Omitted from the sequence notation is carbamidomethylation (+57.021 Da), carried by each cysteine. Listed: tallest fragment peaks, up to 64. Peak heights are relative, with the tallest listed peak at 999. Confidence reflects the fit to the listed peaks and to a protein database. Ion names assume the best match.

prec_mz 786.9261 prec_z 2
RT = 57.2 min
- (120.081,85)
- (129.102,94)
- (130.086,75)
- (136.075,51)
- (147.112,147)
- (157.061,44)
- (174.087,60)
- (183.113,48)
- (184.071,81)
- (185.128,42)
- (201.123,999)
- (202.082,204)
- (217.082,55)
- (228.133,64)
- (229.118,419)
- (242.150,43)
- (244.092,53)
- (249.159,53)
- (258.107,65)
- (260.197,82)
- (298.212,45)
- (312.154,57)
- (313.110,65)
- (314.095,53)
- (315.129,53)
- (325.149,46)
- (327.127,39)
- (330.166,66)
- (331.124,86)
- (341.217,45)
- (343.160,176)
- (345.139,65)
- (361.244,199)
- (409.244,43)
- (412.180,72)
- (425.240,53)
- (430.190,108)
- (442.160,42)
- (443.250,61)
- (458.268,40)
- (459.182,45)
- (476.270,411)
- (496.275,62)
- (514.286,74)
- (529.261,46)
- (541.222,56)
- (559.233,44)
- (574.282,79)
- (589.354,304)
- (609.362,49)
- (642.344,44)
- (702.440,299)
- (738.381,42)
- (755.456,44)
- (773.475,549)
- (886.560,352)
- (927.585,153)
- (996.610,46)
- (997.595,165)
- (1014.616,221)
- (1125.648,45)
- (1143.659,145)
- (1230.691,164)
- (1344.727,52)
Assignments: 201.12 is a2, 773.48 is y7, 229.12 is b2, 476.27 is y4, 886.56 is y8, 589.35 is y5, 702.44 is y6, 1014.62 is y9, 202.08 is int NS, 361.24 is y3, 343.16 is b3, 997.60 is y9-NH3, 1230.69 is y11, 147.11 is y1, 1143.66 is y10, 430.19 is b4, 129.10 is y1-H2O, 331.12 is int NSE, 260.20 is y2, 184.07 is int NS-H2O, 130.09 is y1-NH3, 412.18 is b4-H2O, 330.17 is int IDT, 345.14 is int SEQ, 258.11 is int EQ, 228.13 is int LN, 443.25 is int LIDT, 174.09 is int NS-CO, 312.15 is int IDT-H2O, 541.22 is b5-H2O, 217.08 is int SE, 1344.73 is y12, 325.15 is b3-H2O, 996.61 is y9-H2O, 298.21 is int LAL, 1125.65 is y10-H2O, 459.18 is int NSEQ, 559.23 is b5, 242.15 is int QL, 185.13 is int LA, 327.13 is int SEQ-H2O
Suggested sequence: DLNSEQLALIDTIK
P(correct): 0.99
Modifications: none; Intensity explained: 83%; Backbone bonds with an ion: 12 of 13; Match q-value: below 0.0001; Measured neutral mass: 1571.838 Da

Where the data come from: Protease: trypsin. Instrument and fragmentation method: Q Exactive, HCD.